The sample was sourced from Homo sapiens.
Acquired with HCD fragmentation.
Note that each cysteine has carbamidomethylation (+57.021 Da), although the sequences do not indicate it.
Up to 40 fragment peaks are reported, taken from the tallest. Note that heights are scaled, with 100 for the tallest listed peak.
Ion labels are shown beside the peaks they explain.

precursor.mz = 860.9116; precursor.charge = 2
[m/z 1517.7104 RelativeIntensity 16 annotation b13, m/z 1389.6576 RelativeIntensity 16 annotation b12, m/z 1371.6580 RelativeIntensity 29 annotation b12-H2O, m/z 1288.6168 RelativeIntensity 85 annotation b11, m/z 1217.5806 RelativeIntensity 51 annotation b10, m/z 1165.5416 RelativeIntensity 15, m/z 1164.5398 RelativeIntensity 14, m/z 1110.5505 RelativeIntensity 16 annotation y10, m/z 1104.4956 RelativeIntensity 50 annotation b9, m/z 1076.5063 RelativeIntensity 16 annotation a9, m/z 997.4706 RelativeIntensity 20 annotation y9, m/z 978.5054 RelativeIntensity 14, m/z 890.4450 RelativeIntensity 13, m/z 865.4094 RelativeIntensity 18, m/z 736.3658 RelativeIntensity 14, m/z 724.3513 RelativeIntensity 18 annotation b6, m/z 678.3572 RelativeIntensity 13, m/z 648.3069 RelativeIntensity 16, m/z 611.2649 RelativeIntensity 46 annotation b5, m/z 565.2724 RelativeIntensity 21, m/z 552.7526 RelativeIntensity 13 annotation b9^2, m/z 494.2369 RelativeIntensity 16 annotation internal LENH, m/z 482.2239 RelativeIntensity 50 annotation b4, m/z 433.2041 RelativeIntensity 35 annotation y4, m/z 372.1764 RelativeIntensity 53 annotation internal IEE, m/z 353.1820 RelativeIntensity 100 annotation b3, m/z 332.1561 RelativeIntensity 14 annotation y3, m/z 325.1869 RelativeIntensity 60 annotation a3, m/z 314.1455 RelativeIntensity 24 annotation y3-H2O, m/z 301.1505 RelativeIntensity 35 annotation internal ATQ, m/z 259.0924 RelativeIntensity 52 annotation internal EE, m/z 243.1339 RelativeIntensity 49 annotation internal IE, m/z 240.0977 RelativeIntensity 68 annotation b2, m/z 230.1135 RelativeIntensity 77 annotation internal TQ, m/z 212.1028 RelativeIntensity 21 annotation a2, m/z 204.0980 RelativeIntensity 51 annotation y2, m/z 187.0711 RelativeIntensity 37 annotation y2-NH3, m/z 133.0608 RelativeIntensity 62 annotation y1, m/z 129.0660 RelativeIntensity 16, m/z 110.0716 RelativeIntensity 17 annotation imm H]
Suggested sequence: (pyro)-QQIEELENHLATQAN, confident
Modified residues: cyclisation to pyroglutamate on the N-terminus | Chemical formula: C72H113N21O28 | Cleavages seen: 11 of 14 | Taxon: Homo sapiens | Observed mass: 1719.809 Da